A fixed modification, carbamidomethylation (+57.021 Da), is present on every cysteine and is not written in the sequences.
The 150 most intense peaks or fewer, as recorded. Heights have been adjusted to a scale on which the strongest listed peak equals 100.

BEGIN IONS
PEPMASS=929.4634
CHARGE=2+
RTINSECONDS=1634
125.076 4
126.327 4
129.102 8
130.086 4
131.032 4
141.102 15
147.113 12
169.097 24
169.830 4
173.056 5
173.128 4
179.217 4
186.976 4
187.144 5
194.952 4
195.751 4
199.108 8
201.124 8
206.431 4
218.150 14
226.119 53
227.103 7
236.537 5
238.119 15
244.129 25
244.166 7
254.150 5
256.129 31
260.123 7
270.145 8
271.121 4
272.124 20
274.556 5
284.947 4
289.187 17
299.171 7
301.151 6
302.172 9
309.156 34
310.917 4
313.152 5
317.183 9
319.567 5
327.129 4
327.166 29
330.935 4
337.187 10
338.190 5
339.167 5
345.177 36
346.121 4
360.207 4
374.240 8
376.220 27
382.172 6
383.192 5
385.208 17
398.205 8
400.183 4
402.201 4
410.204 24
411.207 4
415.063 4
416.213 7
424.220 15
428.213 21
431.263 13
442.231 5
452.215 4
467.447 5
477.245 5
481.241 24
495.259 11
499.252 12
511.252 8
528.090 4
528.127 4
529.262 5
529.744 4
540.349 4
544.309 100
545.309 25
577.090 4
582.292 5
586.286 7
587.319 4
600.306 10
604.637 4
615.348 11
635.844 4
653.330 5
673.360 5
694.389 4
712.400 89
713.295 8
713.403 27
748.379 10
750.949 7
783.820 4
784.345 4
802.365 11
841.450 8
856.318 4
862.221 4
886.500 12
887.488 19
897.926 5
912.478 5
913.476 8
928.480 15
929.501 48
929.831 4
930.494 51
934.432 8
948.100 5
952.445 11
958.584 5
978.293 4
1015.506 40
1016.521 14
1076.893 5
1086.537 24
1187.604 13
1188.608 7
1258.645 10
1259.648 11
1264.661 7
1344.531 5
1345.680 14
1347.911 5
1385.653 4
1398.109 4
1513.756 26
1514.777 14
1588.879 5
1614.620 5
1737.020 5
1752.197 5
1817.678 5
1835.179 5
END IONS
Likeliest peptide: [Carbamyl]-SITPASATASSEPAPASAAK (confidence 0.99)
Theoretical neutral mass: 1856.9116 Da
Explained intensity: 53%
Bonds covered: 15 of 19
Source protein: UV excision repair protein RAD23 homolog B (RAD23B, P54727)
Position in protein: 125-144
Observed mass: 1856.912 Da
Labelled peaks:
129.102  y1-H2O
130.086  y1-NH3
141.102  internal PA-CO
147.113  y1
169.097  internal PA
199.108  internal TP
201.124  y2-NH3
218.150  y2
226.119  b2-H2O
227.103  internal EP
238.119  internal PAS-H2O
244.129  b2
256.129  internal PAS
260.123  internal SAT
270.145  internal TPA
289.187  y3
301.151  internal ASAA
317.183  a3
327.166  b3-H2O
337.187  internal PAPA
338.190  internal PAPA isotope
345.177  b3
376.220  y4
398.205  internal PASAA
424.220  b4-H2O
428.213  internal PASAT
442.231  b4
495.259  b5-H2O
499.252  y11-H2O^2
544.309  y6
545.309  y6 isotope
582.292  b6-H2O
600.306  b6
615.348  y7
653.330  b7-H2O
694.389  y8-H2O
712.400  y8
713.403  y8 isotope
748.379  y17-H2O^2
841.450  y9
1015.506  y11
1086.537  y12
1187.604  y13
1188.608  y13 isotope
1513.756  y17

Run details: The sample analysed here came from Homo sapiens. Sample conditions: clinical group: histologically normal; time: adult; material: monocytes; extract: basic reversed-phase peptide fractionation; method: basic reversed-phase fractionation, LTQ Orbitrap Elite; fraction: 26. These are HCD spectra.